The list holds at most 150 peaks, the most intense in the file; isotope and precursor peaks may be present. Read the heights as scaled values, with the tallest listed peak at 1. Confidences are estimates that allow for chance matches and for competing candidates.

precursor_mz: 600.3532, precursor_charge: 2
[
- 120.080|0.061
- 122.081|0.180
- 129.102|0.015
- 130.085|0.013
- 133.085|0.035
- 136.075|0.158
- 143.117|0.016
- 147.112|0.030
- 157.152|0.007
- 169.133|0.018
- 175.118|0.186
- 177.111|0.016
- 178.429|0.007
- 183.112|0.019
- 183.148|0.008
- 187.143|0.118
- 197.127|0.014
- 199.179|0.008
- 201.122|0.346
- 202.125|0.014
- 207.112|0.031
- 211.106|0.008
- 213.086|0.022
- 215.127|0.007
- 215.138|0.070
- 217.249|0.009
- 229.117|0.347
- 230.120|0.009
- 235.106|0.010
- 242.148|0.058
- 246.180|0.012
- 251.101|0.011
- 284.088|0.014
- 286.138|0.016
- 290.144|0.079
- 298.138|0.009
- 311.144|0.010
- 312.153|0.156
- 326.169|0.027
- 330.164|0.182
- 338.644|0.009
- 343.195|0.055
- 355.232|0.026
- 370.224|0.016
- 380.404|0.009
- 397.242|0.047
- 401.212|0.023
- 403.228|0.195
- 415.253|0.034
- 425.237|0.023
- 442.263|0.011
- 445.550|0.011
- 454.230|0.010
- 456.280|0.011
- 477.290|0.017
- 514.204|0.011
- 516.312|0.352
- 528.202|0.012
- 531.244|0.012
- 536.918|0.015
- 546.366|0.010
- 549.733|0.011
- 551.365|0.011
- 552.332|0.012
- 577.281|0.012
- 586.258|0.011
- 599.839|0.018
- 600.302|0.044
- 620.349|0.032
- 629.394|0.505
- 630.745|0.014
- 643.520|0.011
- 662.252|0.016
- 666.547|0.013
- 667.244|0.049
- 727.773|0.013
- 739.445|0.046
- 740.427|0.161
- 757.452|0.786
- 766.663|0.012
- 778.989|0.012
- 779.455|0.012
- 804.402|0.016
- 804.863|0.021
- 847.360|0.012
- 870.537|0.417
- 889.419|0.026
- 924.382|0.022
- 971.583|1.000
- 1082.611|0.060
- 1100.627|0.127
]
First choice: VETLQLLLDR
Estimated probability: 0.99
PTMs: none
Molecular formula: C53H94N14O17
Matched intensity: 80%
Cleavages seen: 9 of 9
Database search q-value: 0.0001
Marked peaks: 175.118 y1; 187.143 int(TL-CO); 197.127 int(TL-H2O); 201.122 a2; 202.125 a2+i; 211.106 b2-H2O; 215.138 int(TL); 229.117 b2; 230.120 b2+i; 242.148 int(LQ); 290.144 y2; 312.153 b3-H2O; 330.164 b3; 343.195 int(TLQ); 355.232 int(LQL); 370.224 y6-H2O(2+); 403.228 y3; 425.237 b4-H2O; 456.280 int(TLQL); 477.290 y8-H2O(2+); 516.312 y4; 629.394 y5; 739.445 y6-H2O; 740.427 y6-NH3; 757.452 y6; 779.455 b7-H2O; 870.537 y7; 971.583 y8; 1082.611 y9-H2O; 1100.627 y9

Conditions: The sample under study is from Arabidopsis thaliana. Conditions of this sample: strain: Col-0; extract: anti-YFP co-immunoprecipitate. The digesting enzyme was trypsin. Tandem mass spectra were obtained on Q Exactive. Fragments with a clear isotope pattern were recalculated as singly charged ions.